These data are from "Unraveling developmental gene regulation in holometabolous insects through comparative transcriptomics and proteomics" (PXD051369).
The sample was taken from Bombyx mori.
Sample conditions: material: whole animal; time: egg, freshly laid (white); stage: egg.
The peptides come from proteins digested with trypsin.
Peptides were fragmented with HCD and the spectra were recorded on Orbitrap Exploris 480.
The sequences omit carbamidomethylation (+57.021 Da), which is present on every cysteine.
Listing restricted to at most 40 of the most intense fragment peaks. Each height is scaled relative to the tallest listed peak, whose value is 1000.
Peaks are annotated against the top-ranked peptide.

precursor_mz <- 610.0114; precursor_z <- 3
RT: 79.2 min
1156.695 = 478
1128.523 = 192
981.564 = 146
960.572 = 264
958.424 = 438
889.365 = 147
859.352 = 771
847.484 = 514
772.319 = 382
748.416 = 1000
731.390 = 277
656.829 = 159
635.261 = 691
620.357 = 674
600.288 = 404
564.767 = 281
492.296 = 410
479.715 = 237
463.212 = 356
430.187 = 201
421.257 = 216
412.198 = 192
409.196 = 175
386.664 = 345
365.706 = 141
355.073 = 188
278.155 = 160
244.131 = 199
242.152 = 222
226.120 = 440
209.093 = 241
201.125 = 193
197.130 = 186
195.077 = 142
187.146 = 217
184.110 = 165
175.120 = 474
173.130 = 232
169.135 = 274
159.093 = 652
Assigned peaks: y(1) = 175.12, y(3) = 421.26, y(4) = 492.30, y(5) = 620.36, y(6) = 748.42, y(7) = 847.48, y(8) = 960.57, y(10) = 1156.70, b(2) = 244.13, b(8) = 981.56, y(6)-NH3 = 731.39, b(2)-H2O = 226.12, b(3)-H2O = 412.20, int PV-CO = 169.14, int PV = 197.13, immonium W = 159.09
Rank 1: DKWNKPVLVQQAFVR 0.90
Formula: C85H134N24O21; Theoretical neutral mass: 1827.0155 Da; Backbone bonds with an ion: 9 of 14; Taxon: Bombyx mori; Observed mass: 1827.012 Da; Residues the ladder does not order: D1-K2, W3-K5, P6-V7, F13-V14
Apparently also in the isolation window: NPTNSHQWYLAGIVSHGDGCAR (4+), giving y(4) = 463.21, y(6) = 635.26, y(7) = 772.32, y(8) = 859.35, y(9) = 958.42, y(11) = 1128.52